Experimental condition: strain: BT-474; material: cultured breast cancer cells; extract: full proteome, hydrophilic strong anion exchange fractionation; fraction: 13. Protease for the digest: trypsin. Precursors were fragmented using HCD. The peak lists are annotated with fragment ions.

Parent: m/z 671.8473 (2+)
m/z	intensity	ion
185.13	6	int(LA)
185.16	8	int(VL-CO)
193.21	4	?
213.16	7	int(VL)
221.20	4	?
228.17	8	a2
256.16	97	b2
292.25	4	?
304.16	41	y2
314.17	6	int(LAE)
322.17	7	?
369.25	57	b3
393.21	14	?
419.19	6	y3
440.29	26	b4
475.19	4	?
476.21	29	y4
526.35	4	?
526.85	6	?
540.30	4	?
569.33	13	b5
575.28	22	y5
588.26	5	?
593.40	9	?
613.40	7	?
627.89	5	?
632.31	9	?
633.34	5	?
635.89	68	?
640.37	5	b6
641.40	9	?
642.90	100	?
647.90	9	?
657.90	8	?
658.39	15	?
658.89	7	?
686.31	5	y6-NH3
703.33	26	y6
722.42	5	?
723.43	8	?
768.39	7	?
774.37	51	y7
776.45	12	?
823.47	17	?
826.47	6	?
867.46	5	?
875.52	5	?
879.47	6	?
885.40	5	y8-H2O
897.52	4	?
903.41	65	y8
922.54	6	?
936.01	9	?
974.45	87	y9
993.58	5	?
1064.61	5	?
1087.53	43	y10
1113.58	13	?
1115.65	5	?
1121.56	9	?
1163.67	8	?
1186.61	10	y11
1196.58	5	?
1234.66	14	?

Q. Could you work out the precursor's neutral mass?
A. The expression (m/z − 1.00728) × 2 evaluates to 1341.680 Da.

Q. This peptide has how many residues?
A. Its length is 12 residues.

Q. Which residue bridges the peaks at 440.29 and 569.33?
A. A residue mass of 129.04, that of glutamate (E), matches the observed gap of 129.04.

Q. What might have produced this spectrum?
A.
1) [Carbamyl]-LVLAEAQVGDER	0.99

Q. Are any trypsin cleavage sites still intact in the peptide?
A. Missed sites: 0.

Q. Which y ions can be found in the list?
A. y2, y3, y4, y5, y6, y7, y8, y9, y10 and y11.

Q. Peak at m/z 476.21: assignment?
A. The m/z 476.21 peak is y4, meaning the last 4 residues (GDER), charge 1+.

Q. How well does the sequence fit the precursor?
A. Theoretical m/z 671.8517; mass error -6.5 ppm.